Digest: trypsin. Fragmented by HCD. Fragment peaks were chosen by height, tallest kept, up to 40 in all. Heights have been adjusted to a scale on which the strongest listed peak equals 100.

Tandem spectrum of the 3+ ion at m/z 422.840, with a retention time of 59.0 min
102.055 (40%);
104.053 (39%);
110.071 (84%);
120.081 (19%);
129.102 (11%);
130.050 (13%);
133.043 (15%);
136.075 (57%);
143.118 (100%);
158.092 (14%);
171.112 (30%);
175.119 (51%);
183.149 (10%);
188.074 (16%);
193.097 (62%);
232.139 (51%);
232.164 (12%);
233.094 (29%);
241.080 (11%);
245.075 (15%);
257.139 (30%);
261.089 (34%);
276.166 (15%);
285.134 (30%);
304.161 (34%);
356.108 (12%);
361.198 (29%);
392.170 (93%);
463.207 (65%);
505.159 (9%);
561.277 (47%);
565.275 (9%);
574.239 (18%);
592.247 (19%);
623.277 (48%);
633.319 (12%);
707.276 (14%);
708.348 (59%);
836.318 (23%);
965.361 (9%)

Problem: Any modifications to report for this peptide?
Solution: Yes. Mods: carbamidomethylation on C9.

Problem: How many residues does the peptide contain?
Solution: 11 residues long.

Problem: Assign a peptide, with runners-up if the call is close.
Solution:
1. GIMEEDEAC[+57.0215]GR	high, 99%

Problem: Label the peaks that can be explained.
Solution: imm(E) = 102.055 | imm(M) = 104.053 | imm(C(cam)) = 133.043 | a2+ = 143.118 | y1-NH3+ = 158.092 | b2+ = 171.112 | y1+ = 175.119 | y3-NH3++ = 188.074 | y2+ = 232.139 | internal-ME-CO = 233.094 | internal-ED = 245.075 | internal-ME = 261.089 | y3+ = 392.170 | y4+ = 463.207 | internal-MEED = 505.159 | y5-H2O+ = 574.239 | y5+ = 592.247 | y6+ = 707.276 | y7+ = 836.318 | y8+ = 965.361